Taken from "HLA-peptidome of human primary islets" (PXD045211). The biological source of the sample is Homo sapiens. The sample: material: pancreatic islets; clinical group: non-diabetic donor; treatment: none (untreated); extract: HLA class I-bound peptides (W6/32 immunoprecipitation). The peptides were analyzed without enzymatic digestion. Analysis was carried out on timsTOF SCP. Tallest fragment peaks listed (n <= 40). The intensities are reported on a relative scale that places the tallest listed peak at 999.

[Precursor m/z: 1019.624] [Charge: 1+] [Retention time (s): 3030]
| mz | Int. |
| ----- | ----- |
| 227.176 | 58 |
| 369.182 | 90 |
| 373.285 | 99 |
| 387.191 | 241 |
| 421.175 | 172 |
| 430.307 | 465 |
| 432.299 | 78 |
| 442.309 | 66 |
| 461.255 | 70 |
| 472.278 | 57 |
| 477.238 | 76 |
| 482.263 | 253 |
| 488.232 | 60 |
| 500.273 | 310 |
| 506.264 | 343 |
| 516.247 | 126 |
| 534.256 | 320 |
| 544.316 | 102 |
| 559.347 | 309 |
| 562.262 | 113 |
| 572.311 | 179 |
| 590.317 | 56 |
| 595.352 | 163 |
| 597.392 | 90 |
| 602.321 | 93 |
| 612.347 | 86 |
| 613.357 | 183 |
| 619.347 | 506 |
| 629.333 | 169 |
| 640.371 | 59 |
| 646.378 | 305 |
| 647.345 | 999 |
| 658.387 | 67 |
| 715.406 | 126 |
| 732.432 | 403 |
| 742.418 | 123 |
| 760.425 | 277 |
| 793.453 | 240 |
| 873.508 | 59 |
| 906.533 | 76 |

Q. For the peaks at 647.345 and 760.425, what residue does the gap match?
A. The difference is 113.080, which corresponds to leucine or isoleucine (L/I), residue mass 113.084.

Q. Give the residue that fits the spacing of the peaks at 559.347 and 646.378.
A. Subtraction gives 87.031, which matches the residue mass of serine (S) (87.032).

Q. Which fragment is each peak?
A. 373.285 is y3 +LIK | 430.307 is y4 +G | 559.347 is y5 +E | 646.378 is y6 +S | 793.453 is y7 +F | 906.533 is y8 +L | 227.176 is b2 +IL | 590.317 is b5 +FSE | 647.345 is b6 +G | 760.425 is b7 +L | 873.508 is b8 +I | 572.311 is b5-H2O | 629.333 is b6-H2O | 742.418 is b7-H2O | 619.347 is a6 | 732.432 is a7 | 387.191 is int(SEGL) | 421.175 is int(FSEG) | 477.238 is int(LFSE)

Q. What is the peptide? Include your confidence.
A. ILFSEGLIK, 0.98

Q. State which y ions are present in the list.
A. y3, y4, y5, y6, y7 and y8.

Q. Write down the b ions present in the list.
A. b2, b5, b6, b7 and b8.